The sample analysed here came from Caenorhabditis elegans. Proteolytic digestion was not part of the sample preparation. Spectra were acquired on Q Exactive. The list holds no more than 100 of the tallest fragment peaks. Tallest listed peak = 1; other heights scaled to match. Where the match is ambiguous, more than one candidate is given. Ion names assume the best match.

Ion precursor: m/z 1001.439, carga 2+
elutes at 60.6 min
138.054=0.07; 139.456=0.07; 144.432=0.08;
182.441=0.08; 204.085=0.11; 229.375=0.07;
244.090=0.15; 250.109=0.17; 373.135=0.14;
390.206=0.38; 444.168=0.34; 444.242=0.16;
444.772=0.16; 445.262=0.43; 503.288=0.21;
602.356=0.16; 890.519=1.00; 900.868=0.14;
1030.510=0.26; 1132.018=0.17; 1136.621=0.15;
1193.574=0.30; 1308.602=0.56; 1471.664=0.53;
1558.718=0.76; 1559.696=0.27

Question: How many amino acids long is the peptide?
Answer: It has 18 residues.

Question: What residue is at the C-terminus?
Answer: Threonine (T).

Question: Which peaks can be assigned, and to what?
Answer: 244.090 -> b3, 373.135 -> b4, 390.206 -> y3, 444.168 -> b5, 503.288 -> y4, 602.356 -> y5, 1030.510 -> y9, 1193.574 -> y10, 1308.602 -> y11, 1471.664 -> y12

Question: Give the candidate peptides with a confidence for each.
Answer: DGAEASYDYDANQVIRNT, 99%

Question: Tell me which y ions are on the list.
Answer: y3, y4, y5, y9, y10, y11 and y12.

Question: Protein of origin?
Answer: CalciTonin/Diuretic Hormone 31 (ctdh-1, Q23455), residues 45 to 62.

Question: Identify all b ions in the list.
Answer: b3, b4 and b5.

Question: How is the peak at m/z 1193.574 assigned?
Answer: The ion y10 gives the peak at m/z 1193.574; it corresponds to the last 10 residues (YDANQVIRNT), charge 1+.